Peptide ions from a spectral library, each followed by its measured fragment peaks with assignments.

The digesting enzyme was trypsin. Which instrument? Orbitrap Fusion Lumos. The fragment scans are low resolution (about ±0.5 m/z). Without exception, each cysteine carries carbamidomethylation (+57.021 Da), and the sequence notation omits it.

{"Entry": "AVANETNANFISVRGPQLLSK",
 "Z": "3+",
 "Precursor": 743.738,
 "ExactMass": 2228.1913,
 "productMz": [171.18,242.11,260.07,356.20,501.12,507.10,533.10,535.08,543.03,669.71,675.69,681.49,688.18,698.36,703.61,708.27,725.47,726.27,735.62,738.44,765.36,765.99,822.73,864.50,873.25,886.60,898.68,928.61,937.84,957.64,986.39,994.72,1000.07,1021.64,1030.39,1044.61,1084.72,1197.83,1260.67,1459.07],
 "I": [165,130,164,108,109,152,192,157,141,107,119,196,104,141,101,144,173,248,194,112,114,182,601,190,999,218,101,214,519,113,157,567,121,259,952,138,270,190,119,144],
 "assignment": ["b2","b3","","b4","","","","","y10^2","","","","","","","","y7-NH3","","b14-H2O^2","","y14^2","","y15^2","","y16^2","","y8","y17-H2O^2","y17^2","","","y18^2","","","y19^2","","y10","y11","","y13"]}
How sure: 99%

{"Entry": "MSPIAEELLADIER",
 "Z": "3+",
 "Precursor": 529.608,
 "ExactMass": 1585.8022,
 "productMz": [183.15,191.20,219.09,298.07,358.58,401.23,411.20,415.23,417.33,429.25,441.23,484.45,486.22,494.29,500.34,511.28,512.30,521.99,532.27,540.29,587.10,603.31,627.33,629.38,653.35,685.49,716.43,722.37,740.43,758.35,766.43,826.51,829.52,843.46,853.43,871.38,873.54,958.52,1087.67,1158.70],
 "I": [43,43,56,37,42,45,73,38,185,52,34,41,33,69,66,66,132,34,425,133,36,999,64,101,196,38,513,41,124,312,39,33,120,41,85,248,40,59,33,124],
 "assignment": ["","a2","b2","b3-H2O","","a4","b4-H2O","y7^2","y3","b4","","","","","b5","","","","y4","","","y5","y11-H2O^2","b6","","","y6","","b7-H2O","b7","","","y7","","b8-H2O","b8","","y8","y9","y10"]}
How sure: 99%

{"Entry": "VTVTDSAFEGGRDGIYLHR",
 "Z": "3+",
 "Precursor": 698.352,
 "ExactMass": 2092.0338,
 "productMz": [173.18,183.14,201.16,282.24,468.29,472.24,486.25,514.33,549.09,557.37,572.53,585.35,599.41,618.43,636.87,659.55,690.22,710.60,745.81,746.62,758.52,780.69,785.57,789.73,814.36,822.31,823.09,838.64,847.22,857.68,858.60,860.44,888.73,897.73,938.21,947.26,988.80,997.76,1002.80,1078.66],
 "I": [78,38,62,38,39,54,44,52,42,41,76,99,38,80,43,45,33,105,92,45,64,33,34,344,41,93,203,37,378,50,138,42,76,999,81,790,45,326,40,36],
 "assignment": ["a2","b2-H2O","b2","b3-H2O","","","","","","","y10^2","b6-H2O","","","y11^2","","","y12^2","y13^2","","y6","","","y14^2","","","","","y15^2","","","","","y16^2","y17-H2O^2","y17^2","","y18^2","",""]}
How sure: 99%

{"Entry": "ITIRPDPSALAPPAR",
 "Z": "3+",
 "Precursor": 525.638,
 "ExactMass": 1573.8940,
 "productMz": [220.82,249.17,277.21,343.27,397.49,410.90,422.33,423.36,431.96,440.36,467.48,476.50,508.35,511.37,533.02,546.34,624.44,657.32,673.62,675.37,681.16,695.45,696.45,731.64,749.44,774.45,782.55,820.47,838.48,862.56,880.55,885.47,903.50,923.57,933.54,951.56,1022.66,1036.68,1064.66,1135.66],
 "I": [155,110,137,87,41,39,38,65,114,912,156,144,41,412,47,115,238,55,51,220,129,87,255,122,41,578,39,71,77,130,135,44,125,113,53,999,47,46,156,101],
 "assignment": ["y4^2","","","y3","b7^2","","y4-H2O","y4-NH3","b8-H2O^2 or y9-NH3^2","y4 or y9^2","","b9^2","","y5","b10^2","y11^2","y6","","","","y13^2","y7","b6","y14^2","","","y8","","","b8-H2O or y9-NH3","b8","","","","b9-H2O","b9","","","b10","b11"]}
How sure: 99%

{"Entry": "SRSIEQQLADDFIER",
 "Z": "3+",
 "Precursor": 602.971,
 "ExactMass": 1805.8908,
 "productMz": [175.22,240.14,342.43,351.19,359.84,401.38,406.48,415.37,417.33,444.31,449.42,457.96,463.08,471.95,473.93,495.19,495.93,545.11,564.36,572.52,573.34,580.67,585.40,590.44,593.65,679.37,701.37,794.41,801.51,812.40,814.59,829.47,847.49,865.43,878.57,914.50,942.50,978.53,1089.58,1106.62],
 "I": [36,32,37,107,83,31,84,140,60,105,59,29,39,85,51,203,70,70,148,35,274,53,40,39,31,194,232,547,59,50,29,578,62,999,31,30,86,381,60,69],
 "assignment": ["y1","","","b6^2","","","b7-H2O^2","b7^2","y3","b4","","","","b8^2","","","","","y4","","b5","","","","","y5","b6","y6","","b7-NH3","","b7","y7-H2O","y7","","","b8","y8","y9-NH3","y9"]}
How sure: 99%

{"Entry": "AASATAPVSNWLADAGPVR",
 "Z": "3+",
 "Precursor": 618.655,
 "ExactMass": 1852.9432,
 "productMz": [159.21,371.35,375.24,384.20,428.26,455.25,499.34,503.17,512.14,539.39,555.26,583.23,584.32,588.52,596.48,600.42,609.56,610.50,614.38,685.38,686.24,691.55,697.47,749.12,754.45,756.47,798.52,803.47,804.59,825.53,833.85,852.43,870.41,914.53,926.55,932.51,984.63,1038.56,1056.57,1185.64],
 "I": [177,102,113,124,249,113,484,109,226,122,112,128,215,161,110,324,105,179,510,999,163,229,116,118,105,118,475,224,103,146,102,159,113,104,153,171,124,116,166,221],
 "assignment": ["immonium W","y3","","b5-H2O","y4","b6-H2O","y5","","","","","","y11-H2O^2","","","","","","y6","y7","y7+i","y13^2","","","","b9","y8","","","","","b10-H2O","b10","","","","y9","b11-H2O","b11","y11"]}
How sure: 99%